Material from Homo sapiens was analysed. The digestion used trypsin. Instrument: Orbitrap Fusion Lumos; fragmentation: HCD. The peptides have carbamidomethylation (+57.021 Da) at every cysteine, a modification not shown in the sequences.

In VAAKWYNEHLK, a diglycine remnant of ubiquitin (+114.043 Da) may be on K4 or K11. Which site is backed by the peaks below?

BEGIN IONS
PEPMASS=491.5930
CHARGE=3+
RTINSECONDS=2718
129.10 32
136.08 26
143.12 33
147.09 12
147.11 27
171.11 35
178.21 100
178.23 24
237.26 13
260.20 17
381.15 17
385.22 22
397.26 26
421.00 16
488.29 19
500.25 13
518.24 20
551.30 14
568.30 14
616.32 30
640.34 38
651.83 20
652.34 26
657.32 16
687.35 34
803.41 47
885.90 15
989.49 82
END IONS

The site of modification is K4; the peptide is VAAK[GG]WYNEHLK. K4 accounts for y1+ at 147.11, y6+ at 803.41 and y7+ at 989.49, which K11 cannot do.

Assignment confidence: 99%
Peak assignments: y1+ 147.11; y2+ 260.20; y3+ 397.26; y5+ 640.34; y6+ 803.41; y7+ 989.49; y8++ 616.32; y9++ 651.83; y10++ 687.35; b2+ 171.11; y1-H2O+ 129.10; a2+ 143.12; int NEH 381.15; int AAK[GG] 385.22; imm Y 136.08